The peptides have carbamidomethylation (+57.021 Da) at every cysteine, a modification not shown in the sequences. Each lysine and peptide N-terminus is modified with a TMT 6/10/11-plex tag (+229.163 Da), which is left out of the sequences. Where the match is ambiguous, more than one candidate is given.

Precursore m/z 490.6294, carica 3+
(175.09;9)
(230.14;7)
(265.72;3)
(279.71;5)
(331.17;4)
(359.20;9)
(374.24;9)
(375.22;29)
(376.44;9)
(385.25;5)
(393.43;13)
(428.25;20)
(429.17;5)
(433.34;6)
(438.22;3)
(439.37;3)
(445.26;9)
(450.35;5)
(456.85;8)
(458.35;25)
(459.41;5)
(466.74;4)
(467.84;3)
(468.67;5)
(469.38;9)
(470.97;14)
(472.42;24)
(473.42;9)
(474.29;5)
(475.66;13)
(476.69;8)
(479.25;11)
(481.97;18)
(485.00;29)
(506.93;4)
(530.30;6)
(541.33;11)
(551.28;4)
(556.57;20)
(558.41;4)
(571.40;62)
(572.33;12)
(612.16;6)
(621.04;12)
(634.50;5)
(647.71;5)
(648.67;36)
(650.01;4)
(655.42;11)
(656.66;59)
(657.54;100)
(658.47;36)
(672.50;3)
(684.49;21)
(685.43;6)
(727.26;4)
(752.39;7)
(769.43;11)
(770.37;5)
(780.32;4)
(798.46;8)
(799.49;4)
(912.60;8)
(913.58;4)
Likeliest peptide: EVLINNINRR (99%)
Modifications: only the fixed ones
Elemental formula: C60[13C]4H113N20[15N]O18
Error: -0.9 ppm
Matched intensity: 43%
From protein: Eukaryotic translation initiation factor 2 subunit 1 (Eif2s1, Q6ZWX6)
Measured neutral mass: 1468.866 Da
Peak identities: {"571.40": "b3+", "648.67": "b9++", "485.00": "precursor-H2O+++", "458.35": "b2+", "684.49": "b4+", "556.57": "y9++", "428.25": "y3-NH3+", "572.33": "b3+ isotope", "769.43": "y6-NH3+", "655.42": "y5-NH3+", "541.33": "y4-NH3+", "175.09": "y1+", "445.26": "y3+", "359.20": "b1+", "456.85": "b6++", "798.46": "b5+", "912.60": "b6+", "685.43": "b4+ isotope", "459.41": "b2+ isotope", "770.37": "y6-NH3+ isotope", "429.17": "y3-NH3+ isotope", "450.35": "y7++", "279.71": "y4++", "913.58": "b6+ isotope", "799.49": "b5+ isotope", "506.93": "y8++", "558.41": "y4+", "672.50": "y5+"}

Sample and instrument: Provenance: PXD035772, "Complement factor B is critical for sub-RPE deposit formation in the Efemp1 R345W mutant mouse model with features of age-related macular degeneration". In terms of species, the sample is from Mus musculus. The peptides come from proteins digested with trypsin. Note that the data were acquired on Orbitrap Fusion Lumos with CID fragmentation. Fragments were measured at unit resolution, so match them within 0.5 m/z.